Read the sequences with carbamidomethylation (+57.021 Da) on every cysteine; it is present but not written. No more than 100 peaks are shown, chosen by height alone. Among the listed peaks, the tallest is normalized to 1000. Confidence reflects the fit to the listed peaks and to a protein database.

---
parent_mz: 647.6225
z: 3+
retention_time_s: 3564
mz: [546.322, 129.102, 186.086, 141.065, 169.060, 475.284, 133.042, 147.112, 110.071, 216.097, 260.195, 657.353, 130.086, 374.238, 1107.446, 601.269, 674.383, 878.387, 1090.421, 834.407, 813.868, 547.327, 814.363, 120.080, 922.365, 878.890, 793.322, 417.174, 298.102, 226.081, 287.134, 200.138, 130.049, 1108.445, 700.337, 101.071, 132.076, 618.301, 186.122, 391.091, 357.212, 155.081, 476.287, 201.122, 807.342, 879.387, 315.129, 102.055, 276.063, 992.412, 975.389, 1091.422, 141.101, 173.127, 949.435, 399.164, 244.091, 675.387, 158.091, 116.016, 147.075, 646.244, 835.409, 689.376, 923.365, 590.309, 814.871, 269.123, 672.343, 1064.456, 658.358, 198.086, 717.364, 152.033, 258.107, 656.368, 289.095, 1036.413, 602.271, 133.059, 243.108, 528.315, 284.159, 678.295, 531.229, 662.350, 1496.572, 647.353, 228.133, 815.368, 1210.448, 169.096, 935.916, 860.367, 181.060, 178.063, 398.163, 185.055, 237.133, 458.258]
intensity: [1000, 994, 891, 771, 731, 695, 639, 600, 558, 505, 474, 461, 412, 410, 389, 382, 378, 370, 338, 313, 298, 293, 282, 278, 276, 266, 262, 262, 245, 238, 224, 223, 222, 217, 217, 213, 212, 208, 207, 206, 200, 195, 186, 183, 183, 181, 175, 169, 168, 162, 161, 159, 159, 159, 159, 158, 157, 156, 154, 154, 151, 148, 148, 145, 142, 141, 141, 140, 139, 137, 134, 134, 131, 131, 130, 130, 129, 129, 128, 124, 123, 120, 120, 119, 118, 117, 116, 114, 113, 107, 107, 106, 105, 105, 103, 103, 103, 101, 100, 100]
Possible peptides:
- ANEFRVCDDCQATNIK - confident
Modified residues: only the fixed ones
Formula: C78H125N25O29S2
Precursor mass error: -3.1 ppm
Explained intensity: 71%
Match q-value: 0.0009
Matched peaks:
ion	m/z
immonium Q	101.071
immonium E	102.055
immonium F	120.080
y1-H2O	129.102
y1-NH3	130.086
immonium C(cam)	133.042
y1	147.112
a2	158.091
b2-NH3	169.060
b2	186.086
internal TN-H2O	198.086
internal NI-CO	200.138
internal TN	216.097
internal NE-H2O	226.081
internal NI	228.133
internal NE	244.091
y2	260.195
internal CD	276.063
a3	287.134
internal CQ	289.095
b3-NH3	298.102
b3	315.129
y3-NH3	357.212
y3	374.238
internal CDD	391.091
y4-NH3	458.258
y4	475.284
y4 iso1	476.287
y5-H2O	528.315
internal RVCD	531.229
y5	546.322
y5 iso1	547.327
b5-NH3	601.269
b5-NH3 iso1	602.271
b5	618.301
y6-H2O	656.368
y6-NH3	657.353
y6-NH3 iso1	658.358
y6	674.383
y6 iso1	675.387
b6-NH3	700.337
b6	717.364
y13^2+	813.868
y13^2+ iso1	814.363
y13^2+ iso2	814.871
y13^2+ iso3	815.368
y7	834.407
y7 iso1	835.409
b7-NH3	860.367
y14^2+	878.387
y14^2+ iso1	878.890
y14^2+ iso2	879.387
y8	949.435
b8-NH3	975.389
b8	992.412
y9	1064.456
b9-NH3	1090.421
b9-NH3 iso1	1091.422
b9	1107.446
b9 iso1	1108.445

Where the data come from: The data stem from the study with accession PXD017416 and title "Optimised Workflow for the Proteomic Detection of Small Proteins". Sampled organism(s): Bacillus subtilis subsp. subtilis str. 168. Sample details: strain: 168 trp+; material: cells (intracellular proteins); extract: Lys-C digest; method: Q Exactive, HCD. MS/MS fragmentation: HCD.